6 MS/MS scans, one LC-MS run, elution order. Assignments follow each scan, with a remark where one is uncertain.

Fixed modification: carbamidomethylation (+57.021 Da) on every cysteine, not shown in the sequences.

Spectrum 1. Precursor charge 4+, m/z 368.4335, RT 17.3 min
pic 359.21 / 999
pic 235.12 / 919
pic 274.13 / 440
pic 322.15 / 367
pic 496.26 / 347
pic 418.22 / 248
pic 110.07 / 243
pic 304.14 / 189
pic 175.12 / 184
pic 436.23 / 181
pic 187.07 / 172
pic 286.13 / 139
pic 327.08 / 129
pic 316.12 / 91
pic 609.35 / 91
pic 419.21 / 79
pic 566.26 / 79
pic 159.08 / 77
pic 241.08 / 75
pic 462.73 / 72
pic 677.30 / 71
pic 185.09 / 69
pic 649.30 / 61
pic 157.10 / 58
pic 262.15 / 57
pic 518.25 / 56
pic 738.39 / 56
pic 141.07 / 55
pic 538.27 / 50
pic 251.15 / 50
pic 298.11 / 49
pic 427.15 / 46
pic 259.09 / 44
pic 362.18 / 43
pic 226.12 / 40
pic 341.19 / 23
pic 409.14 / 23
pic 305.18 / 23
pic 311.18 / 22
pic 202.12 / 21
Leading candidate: HPSPQGEELHPSR
P(correct): 0.99
Residues whose order the peaks leave open: H1-P2, P4-Q5, G6-E7
What each peak is:
pic 359.21 / 999 (y3)
pic 235.12 / 919 (b2)
pic 274.13 / 440 (n/a)
pic 322.15 / 367 (b3)
pic 496.26 / 347 (y4)
pic 418.22 / 248 (n/a)
pic 110.07 / 243 (imm(H))
pic 304.14 / 189 (b3-H2O)
pic 175.12 / 184 (y1)
pic 436.23 / 181 (n/a)
pic 187.07 / 172 (internal GE)
pic 286.13 / 139 (n/a)
pic 327.08 / 129 (n/a)
pic 316.12 / 91 (internal GEE)
pic 609.35 / 91 (y5)
pic 419.21 / 79 (n/a)
pic 566.26 / 79 (n/a)
pic 159.08 / 77 (internal GE-CO)
pic 241.08 / 75 (internal EE-H2O)
pic 462.73 / 72 (y8++)
pic 677.30 / 71 (n/a)
pic 185.09 / 69 (internal PS)
pic 649.30 / 61 (n/a)
pic 157.10 / 58 (internal PS-CO)
pic 262.15 / 57 (y2)
pic 518.25 / 56 (y9-NH3++)
pic 738.39 / 56 (y6)
pic 141.07 / 55 (n/a)
pic 538.27 / 50 (n/a)
pic 251.15 / 50 (internal LH)
pic 298.11 / 49 (internal GEE-H2O)
pic 427.15 / 46 (n/a)
pic 259.09 / 44 (internal EE)
pic 362.18 / 43 (n/a)
pic 226.12 / 40 (internal PQ)
pic 341.19 / 23 (y3-H2O)
pic 409.14 / 23 (n/a)
pic 305.18 / 23 (y5++)
pic 311.18 / 22 (n/a)
pic 202.12 / 21 (n/a)

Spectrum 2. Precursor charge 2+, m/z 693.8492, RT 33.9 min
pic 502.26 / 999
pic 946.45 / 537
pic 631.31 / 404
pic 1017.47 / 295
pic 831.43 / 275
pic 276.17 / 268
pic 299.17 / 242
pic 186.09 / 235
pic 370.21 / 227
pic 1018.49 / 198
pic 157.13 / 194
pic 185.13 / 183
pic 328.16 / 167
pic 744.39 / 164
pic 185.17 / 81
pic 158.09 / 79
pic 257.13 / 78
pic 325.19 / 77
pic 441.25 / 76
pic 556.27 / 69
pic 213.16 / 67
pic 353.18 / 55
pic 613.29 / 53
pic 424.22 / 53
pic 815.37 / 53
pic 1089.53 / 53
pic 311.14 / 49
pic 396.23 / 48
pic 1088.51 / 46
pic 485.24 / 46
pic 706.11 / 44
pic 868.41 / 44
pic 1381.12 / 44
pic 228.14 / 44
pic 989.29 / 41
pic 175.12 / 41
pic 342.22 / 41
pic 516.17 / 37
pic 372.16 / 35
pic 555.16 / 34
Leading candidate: ALNAADSLEPQ(deam)TR
P(correct): 0.99
Residues whose order the peaks leave open: A1-L2, P10-Q11
What each peak is:
pic 502.26 / 999 (y4)
pic 946.45 / 537 (y8)
pic 631.31 / 404 (y5)
pic 1017.47 / 295 (n/a)
pic 831.43 / 275 (y7)
pic 276.17 / 268 (y2)
pic 299.17 / 242 (b3)
pic 186.09 / 235 (internal NA)
pic 370.21 / 227 (b4)
pic 1018.49 / 198 (n/a)
pic 157.13 / 194 (a2)
pic 185.13 / 183 (b2)
pic 328.16 / 167 (n/a)
pic 744.39 / 164 (y6)
pic 185.17 / 81 (n/a)
pic 158.09 / 79 (y1-NH3)
pic 257.13 / 78 (internal NAA)
pic 325.19 / 77 (n/a)
pic 441.25 / 76 (b5)
pic 556.27 / 69 (b6)
pic 213.16 / 67 (n/a)
pic 353.18 / 55 (b4-NH3)
pic 613.29 / 53 (y5-H2O)
pic 424.22 / 53 (b5-NH3)
pic 815.37 / 53 (n/a)
pic 1089.53 / 53 (n/a)
pic 311.14 / 49 (n/a)
pic 396.23 / 48 (n/a)
pic 1088.51 / 46 (y10)
pic 485.24 / 46 (y4-NH3)
pic 706.11 / 44 (n/a)
pic 868.41 / 44 (b9-NH3)
pic 1381.12 / 44 (n/a)
pic 228.14 / 44 (internal LN)
pic 989.29 / 41 (n/a)
pic 175.12 / 41 (y1)
pic 342.22 / 41 (a4)
pic 516.17 / 37 (n/a)
pic 372.16 / 35 (internal NAAD)
pic 555.16 / 34 (n/a)

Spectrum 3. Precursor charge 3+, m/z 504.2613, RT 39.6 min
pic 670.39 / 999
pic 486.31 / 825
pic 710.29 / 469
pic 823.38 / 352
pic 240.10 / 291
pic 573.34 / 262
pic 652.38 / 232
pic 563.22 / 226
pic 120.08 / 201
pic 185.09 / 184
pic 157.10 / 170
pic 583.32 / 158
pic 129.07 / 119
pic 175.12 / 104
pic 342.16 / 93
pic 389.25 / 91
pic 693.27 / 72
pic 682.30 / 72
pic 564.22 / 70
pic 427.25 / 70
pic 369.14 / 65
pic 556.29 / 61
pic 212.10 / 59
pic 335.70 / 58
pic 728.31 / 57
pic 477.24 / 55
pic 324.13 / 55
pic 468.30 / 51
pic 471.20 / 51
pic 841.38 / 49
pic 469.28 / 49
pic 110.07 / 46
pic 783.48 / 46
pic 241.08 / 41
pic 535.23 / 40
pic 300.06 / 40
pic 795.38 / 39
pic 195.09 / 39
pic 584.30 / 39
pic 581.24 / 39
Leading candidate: QQ(deam)EGHFLPSPTLR
P(correct): 0.60
Other possibilities: Q(deam)QEGHFLPSPTLR [0.40]
The site of the modification is ambiguous.
What each peak is, taking the likeliest candidate:
pic 670.39 / 999 (y6)
pic 486.31 / 825 (y4)
pic 710.29 / 469 (b6-H2O)
pic 823.38 / 352 (b7-H2O)
pic 240.10 / 291 (b2-H2O)
pic 573.34 / 262 (y5)
pic 652.38 / 232 (y6-H2O)
pic 563.22 / 226 (b5-H2O)
pic 120.08 / 201 (imm(F))
pic 185.09 / 184 (internal PS)
pic 157.10 / 170 (internal PS-CO)
pic 583.32 / 158 (n/a)
pic 129.07 / 119 (n/a)
pic 175.12 / 104 (y1)
pic 342.16 / 93 (internal GHF)
pic 389.25 / 91 (y3)
pic 693.27 / 72 (n/a)
pic 682.30 / 72 (n/a)
pic 564.22 / 70 (n/a)
pic 427.25 / 70 (n/a)
pic 369.14 / 65 (b3-H2O)
pic 556.29 / 61 (n/a)
pic 212.10 / 59 (n/a)
pic 335.70 / 58 (y6++)
pic 728.31 / 57 (b6)
pic 477.24 / 55 (n/a)
pic 324.13 / 55 (internal EGH)
pic 468.30 / 51 (y4-H2O)
pic 471.20 / 51 (internal EGHF)
pic 841.38 / 49 (b7)
pic 469.28 / 49 (y4-NH3)
pic 110.07 / 46 (imm(H))
pic 783.48 / 46 (y7)
pic 241.08 / 41 (b2-NH3)
pic 535.23 / 40 (n/a)
pic 300.06 / 40 (n/a)
pic 795.38 / 39 (n/a)
pic 195.09 / 39 (internal GH)
pic 584.30 / 39 (n/a)
pic 581.24 / 39 (b5)

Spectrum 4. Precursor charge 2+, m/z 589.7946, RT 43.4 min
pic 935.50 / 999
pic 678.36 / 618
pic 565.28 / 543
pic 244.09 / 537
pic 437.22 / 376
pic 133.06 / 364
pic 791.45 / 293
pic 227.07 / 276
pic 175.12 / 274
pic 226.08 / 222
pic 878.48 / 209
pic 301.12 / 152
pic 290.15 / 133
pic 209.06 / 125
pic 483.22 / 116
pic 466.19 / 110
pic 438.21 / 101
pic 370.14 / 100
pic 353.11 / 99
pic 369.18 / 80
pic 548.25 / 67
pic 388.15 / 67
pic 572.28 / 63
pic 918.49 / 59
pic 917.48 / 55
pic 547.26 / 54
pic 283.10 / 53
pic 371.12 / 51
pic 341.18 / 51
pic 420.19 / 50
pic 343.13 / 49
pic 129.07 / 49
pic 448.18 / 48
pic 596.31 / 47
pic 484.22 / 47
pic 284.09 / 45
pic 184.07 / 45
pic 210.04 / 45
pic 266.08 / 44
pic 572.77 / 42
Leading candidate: N(deam)QGSLLQFDR
P(correct): 0.90
Other possibilities: NQ(deam)GSLLQFDR [0.10]
The site of the modification is ambiguous.
Residues whose order the peaks leave open: N1-Q2
What each peak is, taking the likeliest candidate:
pic 935.50 / 999 (y8)
pic 678.36 / 618 (y5)
pic 565.28 / 543 (y4)
pic 244.09 / 537 (b2)
pic 437.22 / 376 (y3)
pic 133.06 / 364 (n/a)
pic 791.45 / 293 (y6)
pic 227.07 / 276 (b2-NH3)
pic 175.12 / 274 (y1)
pic 226.08 / 222 (b2-H2O)
pic 878.48 / 209 (y7)
pic 301.12 / 152 (b3)
pic 290.15 / 133 (y2)
pic 209.06 / 125 (n/a)
pic 483.22 / 116 (b5-H2O)
pic 466.19 / 110 (n/a)
pic 438.21 / 101 (n/a)
pic 370.14 / 100 (b4-H2O)
pic 353.11 / 99 (n/a)
pic 369.18 / 80 (n/a)
pic 548.25 / 67 (y4-NH3)
pic 388.15 / 67 (b4)
pic 572.28 / 63 (n/a)
pic 918.49 / 59 (y8-H2O isotope)
pic 917.48 / 55 (y8-H2O)
pic 547.26 / 54 (y4-H2O)
pic 283.10 / 53 (b3-H2O)
pic 371.12 / 51 (b4-NH3)
pic 341.18 / 51 (n/a)
pic 420.19 / 50 (y3-NH3)
pic 343.13 / 49 (n/a)
pic 129.07 / 49 (n/a)
pic 448.18 / 48 (n/a)
pic 596.31 / 47 (b6-H2O)
pic 484.22 / 47 (n/a)
pic 284.09 / 45 (b3-NH3)
pic 184.07 / 45 (n/a)
pic 210.04 / 45 (n/a)
pic 266.08 / 44 (n/a)
pic 572.77 / 42 (n/a)

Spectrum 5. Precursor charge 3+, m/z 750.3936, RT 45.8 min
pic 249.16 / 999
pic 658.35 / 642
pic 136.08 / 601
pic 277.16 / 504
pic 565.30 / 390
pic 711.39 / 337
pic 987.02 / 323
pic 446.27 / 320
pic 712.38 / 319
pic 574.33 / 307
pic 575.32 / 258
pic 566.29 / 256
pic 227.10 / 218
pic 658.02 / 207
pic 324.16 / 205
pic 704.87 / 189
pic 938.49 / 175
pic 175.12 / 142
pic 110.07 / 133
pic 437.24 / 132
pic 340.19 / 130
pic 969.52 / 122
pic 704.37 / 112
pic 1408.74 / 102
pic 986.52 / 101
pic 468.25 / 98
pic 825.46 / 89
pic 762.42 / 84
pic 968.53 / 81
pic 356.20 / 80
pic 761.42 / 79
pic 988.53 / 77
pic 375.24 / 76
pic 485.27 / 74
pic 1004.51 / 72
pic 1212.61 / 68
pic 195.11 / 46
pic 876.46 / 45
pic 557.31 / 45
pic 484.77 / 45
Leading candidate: YLPPELQPVN(deam)EGSLHQASLR
P(correct): 0.50
Other possibilities: YLPPELQPVNEGSLHQ(deam)ASLR [0.35]; YLPPELQ(deam)PVNEGSLHQASLR [0.10]
The site of the modification is ambiguous.
What each peak is, taking the likeliest candidate:
pic 249.16 / 999 (a2)
pic 658.35 / 642 (y18+++)
pic 136.08 / 601 (imm(Y))
pic 277.16 / 504 (b2)
pic 565.30 / 390 (internal PPELQ)
pic 711.39 / 337 (y6)
pic 987.02 / 323 (y18++)
pic 446.27 / 320 (y4)
pic 712.38 / 319 (n/a)
pic 574.33 / 307 (y5)
pic 575.32 / 258 (n/a)
pic 566.29 / 256 (n/a)
pic 227.10 / 218 (internal PE)
pic 658.02 / 207 (n/a)
pic 324.16 / 205 (internal PPE)
pic 704.87 / 189 (y13++)
pic 938.49 / 175 (b8)
pic 175.12 / 142 (y1)
pic 110.07 / 133 (imm(H))
pic 437.24 / 132 (internal LPPE)
pic 340.19 / 130 (internal PEL)
pic 969.52 / 122 (n/a)
pic 704.37 / 112 (n/a)
pic 1408.74 / 102 (y13)
pic 986.52 / 101 (n/a)
pic 468.25 / 98 (internal PELQ)
pic 825.46 / 89 (n/a)
pic 762.42 / 84 (n/a)
pic 968.53 / 81 (y9)
pic 356.20 / 80 (y6++)
pic 761.42 / 79 (n/a)
pic 988.53 / 77 (n/a)
pic 375.24 / 76 (y3)
pic 485.27 / 74 (n/a)
pic 1004.51 / 72 (n/a)
pic 1212.61 / 68 (y11)
pic 195.11 / 46 (internal PP)
pic 876.46 / 45 (n/a)
pic 557.31 / 45 (y5-NH3)
pic 484.77 / 45 (y9++)

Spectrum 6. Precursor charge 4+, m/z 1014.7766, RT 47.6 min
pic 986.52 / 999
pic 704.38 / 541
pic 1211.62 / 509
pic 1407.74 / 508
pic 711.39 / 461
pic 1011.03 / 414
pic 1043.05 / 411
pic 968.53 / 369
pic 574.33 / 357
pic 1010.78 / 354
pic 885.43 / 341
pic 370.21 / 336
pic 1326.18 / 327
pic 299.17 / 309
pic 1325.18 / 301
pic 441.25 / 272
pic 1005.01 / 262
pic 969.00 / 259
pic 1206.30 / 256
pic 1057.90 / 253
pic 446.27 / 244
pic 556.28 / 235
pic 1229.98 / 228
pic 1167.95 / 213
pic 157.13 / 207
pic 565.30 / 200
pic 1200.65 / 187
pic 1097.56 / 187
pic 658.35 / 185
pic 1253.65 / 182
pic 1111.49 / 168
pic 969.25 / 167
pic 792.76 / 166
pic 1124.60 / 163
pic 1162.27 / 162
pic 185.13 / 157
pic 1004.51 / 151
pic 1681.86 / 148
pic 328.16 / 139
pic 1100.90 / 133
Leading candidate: ALNAADSLEPQTRPTDKYLPPELQPVNEGSLHQASLR
P(correct): 0.90
Residues whose order the peaks leave open: A1-L2, S7-L8, P10-D16, Y18-L19, P20-Q24, P25-V26, N27-E28, G29-L31, A34-R37
What each peak is:
pic 986.52 / 999 (y18++)
pic 704.38 / 541 (y13++)
pic 1211.62 / 509 (y11)
pic 1407.74 / 508 (y13)
pic 711.39 / 461 (y6)
pic 1011.03 / 414 (n/a)
pic 1043.05 / 411 (b19++)
pic 968.53 / 369 (y9)
pic 574.33 / 357 (y5)
pic 1010.78 / 354 (n/a)
pic 885.43 / 341 (b9)
pic 370.21 / 336 (b4)
pic 1326.18 / 327 (n/a)
pic 299.17 / 309 (b3)
pic 1325.18 / 301 (b24++)
pic 441.25 / 272 (b5)
pic 1005.01 / 262 (n/a)
pic 969.00 / 259 (n/a)
pic 1206.30 / 256 (n/a)
pic 1057.90 / 253 (y28+++)
pic 446.27 / 244 (y4)
pic 556.28 / 235 (b6)
pic 1229.98 / 228 (n/a)
pic 1167.95 / 213 (n/a)
pic 157.13 / 207 (a2)
pic 565.30 / 200 (internal PPELQ)
pic 1200.65 / 187 (n/a)
pic 1097.56 / 187 (n/a)
pic 658.35 / 185 (n/a)
pic 1253.65 / 182 (n/a)
pic 1111.49 / 168 (n/a)
pic 969.25 / 167 (n/a)
pic 792.76 / 166 (y21+++)
pic 1124.60 / 163 (y20++)
pic 1162.27 / 162 (n/a)
pic 185.13 / 157 (b2)
pic 1004.51 / 151 (n/a)
pic 1681.86 / 148 (n/a)
pic 328.16 / 139 (n/a)
pic 1100.90 / 133 (y29+++)

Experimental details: Organism: Homo sapiens. Enzymatic digestion was performed using trypsin. How were the ions fragmented? By HCD.